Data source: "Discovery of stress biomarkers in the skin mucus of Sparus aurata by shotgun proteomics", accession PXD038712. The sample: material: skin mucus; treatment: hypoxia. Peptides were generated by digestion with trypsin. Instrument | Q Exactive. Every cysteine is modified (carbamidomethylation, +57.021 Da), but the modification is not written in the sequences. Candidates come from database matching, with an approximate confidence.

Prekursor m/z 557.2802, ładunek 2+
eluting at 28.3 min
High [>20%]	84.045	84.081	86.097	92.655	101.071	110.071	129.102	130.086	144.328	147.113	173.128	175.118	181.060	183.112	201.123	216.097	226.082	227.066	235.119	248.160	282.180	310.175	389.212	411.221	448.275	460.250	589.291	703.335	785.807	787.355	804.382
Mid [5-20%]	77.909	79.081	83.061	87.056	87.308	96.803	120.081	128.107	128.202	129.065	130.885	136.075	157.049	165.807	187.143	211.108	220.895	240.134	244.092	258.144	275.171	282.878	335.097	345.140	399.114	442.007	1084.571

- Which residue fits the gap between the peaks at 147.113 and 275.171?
  Difference 128.058, in line with glutamine (Q) (residue mass 128.059).

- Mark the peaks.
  [(84.045, "a1"), (84.081, "imm(K-NH3)"), (87.056, "imm(N)"), (101.071, "imm(Q)"), (129.102, "y1-H2O"), (130.086, "y1-NH3"), (147.113, "y1"), (183.112, "a2"), (211.108, "b2"), (258.144, "y2-NH3"), (275.171, "y2"), (282.180, "a3"), (310.175, "b3"), (345.140, "int TNE"), (389.212, "y3"), (411.221, "b4"), (460.250, "y4"), (589.291, "y5"), (703.335, "y6"), (787.355, "y7-NH3"), (804.382, "y7")]

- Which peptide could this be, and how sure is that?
  (-17.03)-QVVTNEANQK
Probability: 99%
Next best: -

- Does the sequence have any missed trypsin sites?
  It has none.

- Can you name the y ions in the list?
  y1, y2, y3, y4, y5, y6 and y7.

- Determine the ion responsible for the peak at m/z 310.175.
  m/z: 310.175 | Ion: b3 | Description: the first 3 residues (QVV), charge 1+

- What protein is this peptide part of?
  Scinderin like a (scinla, A0A671V506), residues 123 to 132.